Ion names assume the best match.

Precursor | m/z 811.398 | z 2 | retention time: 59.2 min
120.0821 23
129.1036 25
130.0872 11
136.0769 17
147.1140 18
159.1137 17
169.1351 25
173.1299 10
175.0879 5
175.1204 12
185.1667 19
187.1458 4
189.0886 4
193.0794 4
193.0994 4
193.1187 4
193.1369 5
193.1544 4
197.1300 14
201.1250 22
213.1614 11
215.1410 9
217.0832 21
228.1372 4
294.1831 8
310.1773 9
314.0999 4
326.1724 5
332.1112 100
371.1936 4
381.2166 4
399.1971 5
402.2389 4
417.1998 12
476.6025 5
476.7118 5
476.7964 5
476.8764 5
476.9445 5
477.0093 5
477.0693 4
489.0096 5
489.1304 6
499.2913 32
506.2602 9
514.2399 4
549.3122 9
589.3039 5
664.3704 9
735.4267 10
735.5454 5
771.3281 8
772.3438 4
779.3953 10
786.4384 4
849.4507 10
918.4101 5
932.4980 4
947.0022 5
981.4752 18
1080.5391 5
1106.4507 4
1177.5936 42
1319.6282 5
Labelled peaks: 147.1140 (y1 +K); 664.3704 (y5); 779.3953 (y6 +D); 981.4752 (y7 +W(+15.99)); 1080.5391 (y8 +V); 1177.5936 (y9 +P); 589.3039 (y9++); 217.0832 (b2 +TD); 332.1112 (b3 +D); 129.1036 (y1-H2O); 130.0872 (y1-NH3); 314.0999 (b3-H2O); 189.0886 (a2); 326.1724 (DIP internal); 120.0821 (immonium F)
Possible peptides:
#1 TDDIPVW(+15.99)DQEFLK - probable, 90%
Modified residues: oxidation on W7; Molecular formula: C74H108N16O25; Explained intensity: 43%; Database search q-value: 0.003; Source protein: S-phase kinase-associated protein 1 (SKP1, P63208); Position in protein: 82-94; Precursor neutral mass: 1620.781 Da; Order taken from the database: T1-D2, Q9-L12

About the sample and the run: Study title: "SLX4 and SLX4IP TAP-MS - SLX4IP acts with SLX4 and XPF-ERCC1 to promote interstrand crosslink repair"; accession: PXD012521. The biological source of the sample is Homo sapiens. enzyme=trypsin. Instrument and fragmentation method: Q Exactive, HCD.